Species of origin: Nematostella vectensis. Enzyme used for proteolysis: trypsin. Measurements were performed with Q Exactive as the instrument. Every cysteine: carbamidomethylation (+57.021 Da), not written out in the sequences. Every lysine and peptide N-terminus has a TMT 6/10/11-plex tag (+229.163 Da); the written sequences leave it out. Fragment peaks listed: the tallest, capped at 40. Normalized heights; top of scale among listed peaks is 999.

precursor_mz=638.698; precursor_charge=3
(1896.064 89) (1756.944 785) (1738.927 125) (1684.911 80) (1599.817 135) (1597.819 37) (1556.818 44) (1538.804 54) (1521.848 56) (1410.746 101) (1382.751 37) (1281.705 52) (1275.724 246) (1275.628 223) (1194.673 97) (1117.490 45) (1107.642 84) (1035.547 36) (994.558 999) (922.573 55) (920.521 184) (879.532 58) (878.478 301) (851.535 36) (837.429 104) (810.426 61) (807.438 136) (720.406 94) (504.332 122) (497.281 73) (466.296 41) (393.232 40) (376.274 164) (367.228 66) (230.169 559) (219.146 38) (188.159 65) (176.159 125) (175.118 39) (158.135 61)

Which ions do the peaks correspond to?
[(376.27, "y1"), (504.33, "y2"), (720.41, "y4"), (807.44, "y5"), (920.52, "y6"), (1035.55, "y7"), (1521.85, "y9"), (393.23, "b1"), (879.53, "b3"), (994.56, "b4"), (1107.64, "b5"), (1194.67, "b6"), (1281.71, "b7"), (1410.75, "b8"), (1538.80, "b9"), (851.54, "a3"), (1382.75, "a8"), (230.17, "intact tag")]

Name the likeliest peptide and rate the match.
YKEDISSEQK
Posterior probability: 99%